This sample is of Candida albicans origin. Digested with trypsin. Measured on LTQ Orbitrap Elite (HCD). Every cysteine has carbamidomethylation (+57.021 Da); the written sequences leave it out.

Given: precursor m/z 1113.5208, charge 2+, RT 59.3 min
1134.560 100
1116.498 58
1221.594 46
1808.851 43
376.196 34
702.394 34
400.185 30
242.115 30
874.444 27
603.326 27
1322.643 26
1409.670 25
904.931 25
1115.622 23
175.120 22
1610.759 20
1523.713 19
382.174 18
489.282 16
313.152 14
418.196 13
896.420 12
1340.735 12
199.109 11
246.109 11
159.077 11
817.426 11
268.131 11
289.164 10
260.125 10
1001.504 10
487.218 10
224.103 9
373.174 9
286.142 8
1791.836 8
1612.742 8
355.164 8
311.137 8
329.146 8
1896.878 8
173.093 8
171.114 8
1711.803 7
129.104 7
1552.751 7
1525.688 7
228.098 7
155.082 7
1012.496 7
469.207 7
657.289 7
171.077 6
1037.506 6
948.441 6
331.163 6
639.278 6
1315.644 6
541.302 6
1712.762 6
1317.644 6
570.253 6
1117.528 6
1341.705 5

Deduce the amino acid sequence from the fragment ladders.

The precursor appears at m/z 1113.5208 with charge 2+; its neutral mass is 2225.027 Da.

y ions in order from the C-terminus, measured from water plus a proton (19.018):
y1 175.120: +156.102 = R
y2 289.164: +114.044 = N
y3 376.196: +87.032 = S
y4 489.282: +113.086 = L/I
y5 603.326: +114.044 = N
y6 702.394: +99.068 = V
y7 817.426: +115.032 = D
y8 874.444: +57.018 = G
y9 1037.506: +163.062 = Y
y10 1134.560: +97.054 = P
y11 1221.594: +87.034 = S
y12 1322.643: +101.049 = T
y13 1409.670: +87.027 = S
y14 1523.713: +114.043 = N
y15 1610.759: +87.046 = S
y16 1711.803: +101.044 = T
y17 1808.851: +97.048 = P
The last y ion falls 417.18 short of MH+, which corresponds to a gap, left open

b series, reading in from the N-terminus, initial value a proton (1.007):
b2 173.093: +172.086 = perhaps A + T (order unknown)
b3 260.125: +87.032 = S
b4 331.163: +71.038 = A
b5 418.196: +87.033 = S

Result: [172.086 Da]SASPTSNSTSPYGDVNLSNR, incomplete where a mass is shown. Leu and Ile weigh the same, so both are written L.

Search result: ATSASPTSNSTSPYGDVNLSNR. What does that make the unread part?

The gap of 172.086 is AT, calculated 172.085.
Whole peptide: calculated 2225.020 Da, measured 2225.027.

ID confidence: secure, 99%
Assigned peaks: 155.08 (b2-H2O); 159.08 (internal SA); 171.11 (internal PT-CO); 173.09 (b2); 175.12 (y1); 199.11 (internal PT); 228.10 (internal SAS-H2O); 242.12 (b3-H2O); 246.11 (internal SAS); 260.13 (b3); 268.13 (internal SPT-H2O); 286.14 (internal SPT); 289.16 (y2); 313.15 (b4-H2O); 329.15 (internal DVN); 331.16 (b4); 373.17 (internal SPTS); 376.20 (y3); 400.19 (b5-H2O); 418.20 (b5); 487.22 (internal PTSNS); 489.28 (y4); 603.33 (y5); 702.39 (y6); 817.43 (y7); 874.44 (y8); 896.42 (y17-NH3^2); 904.93 (y17^2); 948.44 (y18^2); 1037.51 (y9); 1117.53 (y10-NH3); 1134.56 (y10); 1221.59 (y11); 1322.64 (y12); 1409.67 (y13); 1523.71 (y14); 1610.76 (y15); 1711.80 (y16); 1791.84 (y17-NH3); 1808.85 (y17)